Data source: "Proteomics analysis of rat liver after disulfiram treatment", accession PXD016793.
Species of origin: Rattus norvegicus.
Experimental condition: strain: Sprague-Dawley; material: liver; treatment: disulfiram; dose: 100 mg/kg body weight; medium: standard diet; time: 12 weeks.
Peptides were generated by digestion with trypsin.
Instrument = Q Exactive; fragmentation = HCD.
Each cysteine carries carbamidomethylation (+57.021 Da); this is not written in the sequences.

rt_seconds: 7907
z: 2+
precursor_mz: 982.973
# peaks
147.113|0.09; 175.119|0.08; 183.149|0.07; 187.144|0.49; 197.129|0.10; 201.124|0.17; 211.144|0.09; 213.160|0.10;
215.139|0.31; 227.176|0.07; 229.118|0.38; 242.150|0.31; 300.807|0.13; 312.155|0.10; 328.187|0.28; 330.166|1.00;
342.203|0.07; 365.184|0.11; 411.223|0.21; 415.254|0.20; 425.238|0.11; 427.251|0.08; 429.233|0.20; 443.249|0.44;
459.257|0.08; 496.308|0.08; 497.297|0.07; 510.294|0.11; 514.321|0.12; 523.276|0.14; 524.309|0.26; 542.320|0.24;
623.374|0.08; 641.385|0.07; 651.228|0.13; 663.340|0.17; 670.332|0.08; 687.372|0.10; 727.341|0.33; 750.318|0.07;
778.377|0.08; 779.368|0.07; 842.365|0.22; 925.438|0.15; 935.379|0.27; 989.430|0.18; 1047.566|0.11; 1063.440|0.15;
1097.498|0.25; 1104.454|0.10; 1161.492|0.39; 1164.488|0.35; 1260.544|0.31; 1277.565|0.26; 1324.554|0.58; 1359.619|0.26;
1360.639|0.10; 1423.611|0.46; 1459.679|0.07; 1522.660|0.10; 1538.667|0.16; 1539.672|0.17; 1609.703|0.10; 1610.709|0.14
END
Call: TIDLVVYGDFN(deam)GFSAM(ox)AK [very high, 99%]
Molecular formula: C89H133N19O29S | Calculated monoisotopic mass: 1963.9237 Da | Share of listed intensity explained: 66% | Bond coverage: 13 of 17 | Neutral mass: 1963.931 Da | Residues the ladder does not order: T1-I2, F13-A15, M16-A17
Annotated peaks:
mz,ion
147.113,y1
187.144,a2
197.129,b2-H2O
201.124,y2-NH3
213.160,int. LV
215.139,b2
229.118,int. ID
312.155,b3-H2O
328.187,int. DLV
330.166,b3
342.203,int. IDL
365.184,y3
415.254,a4
425.238,b4-H2O
427.251,int. DLVV
443.249,b4
459.257,y5-CH4SO
514.321,a5
524.309,b5-H2O
542.320,b5
623.374,b6-H2O
641.385,b6
663.340,y7-CH4SO
670.332,y6
727.341,y7
842.365,y8
925.438,y9-CH4SO
989.430,y9
1104.454,y10
1161.492,y11
1260.544,y12-CH4SO
1324.554,y12
1359.619,y13-CH4SO
1423.611,y13
1522.660,y14